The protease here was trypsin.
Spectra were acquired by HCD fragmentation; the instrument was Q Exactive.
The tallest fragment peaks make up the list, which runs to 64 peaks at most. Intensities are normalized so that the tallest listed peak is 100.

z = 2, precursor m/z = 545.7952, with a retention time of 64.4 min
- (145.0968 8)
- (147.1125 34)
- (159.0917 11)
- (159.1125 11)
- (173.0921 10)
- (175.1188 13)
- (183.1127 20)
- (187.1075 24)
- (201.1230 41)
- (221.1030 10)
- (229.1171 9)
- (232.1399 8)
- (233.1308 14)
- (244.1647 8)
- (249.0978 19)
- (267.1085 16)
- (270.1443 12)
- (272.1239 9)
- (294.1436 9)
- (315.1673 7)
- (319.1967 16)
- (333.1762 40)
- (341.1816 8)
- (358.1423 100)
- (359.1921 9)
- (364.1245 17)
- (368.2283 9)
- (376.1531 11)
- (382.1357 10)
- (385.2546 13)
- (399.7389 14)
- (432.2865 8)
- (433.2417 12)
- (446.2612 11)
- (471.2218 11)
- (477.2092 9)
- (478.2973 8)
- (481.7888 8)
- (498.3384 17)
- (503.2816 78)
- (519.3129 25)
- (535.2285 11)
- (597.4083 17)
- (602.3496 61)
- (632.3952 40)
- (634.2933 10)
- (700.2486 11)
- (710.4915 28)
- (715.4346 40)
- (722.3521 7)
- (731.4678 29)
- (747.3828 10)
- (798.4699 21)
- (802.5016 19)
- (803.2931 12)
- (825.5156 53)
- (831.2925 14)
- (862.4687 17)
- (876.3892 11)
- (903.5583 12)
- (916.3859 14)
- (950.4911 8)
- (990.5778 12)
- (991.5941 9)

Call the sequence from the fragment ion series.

The precursor is at m/z 545.7952, its charge is 2+, and its neutral mass is 1089.576 Da.

y ions: C-terminus first, starting mass water plus a proton (19.018):
y1 147.1125: +128.0947 = K
y ion 333.1762: +186.0637 = a mass that would fit W, or A + D, or E + G
y ion 446.2612: +113.0850 = L/I
y ion 503.2816: +57.0204 = G
y ion 602.3496: +99.0680 = V
y ion 715.4346: +113.0850 = L/I
y ion 862.4687: +147.0341 = M(+15.99)
From the last y ion to the whole peptide (MH+): 228.11 = a mass that would fit D + L/I, or E + V

The b series is read from the N-terminus and starts from a proton (1.007):
b2 229.1171: +228.1098 = a mass that would fit D + L/I, or E + V, or M + P
b3 376.1531: +147.0360 = M(+15.99)

Putting the steps together: <228.1098>M[Oxidation]LVGL<186.0637>K. This is not a full sequence. I and L are not distinguished.

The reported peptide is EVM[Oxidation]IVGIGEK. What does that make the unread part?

The gap of 228.1098 is EV, calculated 228.111.
The gap of 186.0637 is GE, calculated 186.064.
Total: 1089.574 Da calculated, 1089.576 Da from the precursor.

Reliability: firm
Peak identities: 147.1125 y1 +K | 333.1762 y3 +GE | 446.2612 y4 +I | 503.2816 y5 +G | 602.3496 y6 +V | 715.4346 y7 +I | 862.4687 y8 +M[Oxidation] | 229.1171 b2 +EV | 376.1531 b3 +M[Oxidation] | 315.1673 y3-18 | 798.4699 y8-64 | 358.1423 b3-18 | 471.2218 b4-18 | 201.1230 a2
Further peaks fit a co-eluting peptide: VSTAVLSITAK (2+), giving 187.1075 b2 | 319.1967 y3 | 359.1921 b4 | 519.3129 y5 | 632.3952 y6 | 731.4678 y7 | 802.5016 y8 | 990.5778 y10